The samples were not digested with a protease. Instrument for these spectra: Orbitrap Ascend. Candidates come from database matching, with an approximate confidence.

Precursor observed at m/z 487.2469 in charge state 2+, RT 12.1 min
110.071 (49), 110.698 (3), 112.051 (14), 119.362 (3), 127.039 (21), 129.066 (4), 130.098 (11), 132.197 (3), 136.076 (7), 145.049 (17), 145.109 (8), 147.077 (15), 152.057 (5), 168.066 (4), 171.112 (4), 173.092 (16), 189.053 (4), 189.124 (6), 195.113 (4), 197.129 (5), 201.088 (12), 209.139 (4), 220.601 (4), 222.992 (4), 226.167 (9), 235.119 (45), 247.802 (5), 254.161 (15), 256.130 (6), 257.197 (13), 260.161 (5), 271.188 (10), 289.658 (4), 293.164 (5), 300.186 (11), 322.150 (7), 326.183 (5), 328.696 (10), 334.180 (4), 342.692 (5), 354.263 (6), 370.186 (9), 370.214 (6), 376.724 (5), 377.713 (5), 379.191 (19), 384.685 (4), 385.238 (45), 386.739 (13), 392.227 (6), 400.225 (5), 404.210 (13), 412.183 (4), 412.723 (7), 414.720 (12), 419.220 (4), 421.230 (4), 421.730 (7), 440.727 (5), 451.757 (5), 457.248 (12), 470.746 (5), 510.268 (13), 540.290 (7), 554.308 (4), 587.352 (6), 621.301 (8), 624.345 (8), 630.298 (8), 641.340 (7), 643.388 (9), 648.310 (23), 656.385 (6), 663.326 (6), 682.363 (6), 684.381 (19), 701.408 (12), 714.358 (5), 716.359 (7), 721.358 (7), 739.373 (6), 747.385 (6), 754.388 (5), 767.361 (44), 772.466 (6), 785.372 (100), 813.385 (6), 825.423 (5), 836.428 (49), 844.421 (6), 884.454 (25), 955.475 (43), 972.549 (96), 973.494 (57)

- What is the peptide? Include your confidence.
  HPTQPSHVA - high, 99%

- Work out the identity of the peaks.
  y2 = 189.124, y3 = 326.183, y5 = 510.268, y7 = 739.373, y8 = 836.428, b2 = 235.119, b6 = 648.310, b7 = 785.372, y2-18 = 171.112, y6-17 = 621.301, y7-18 = 721.358, b6-18 = 630.298, b7-18 = 767.361, internal PSH = 322.150, immonium H = 110.071

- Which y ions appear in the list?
  y2, y3, y5, y7 and y8.

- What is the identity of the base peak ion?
  The peak at m/z 785.372 is b7: the first 7 residues (HPTQPSH), charge 1+.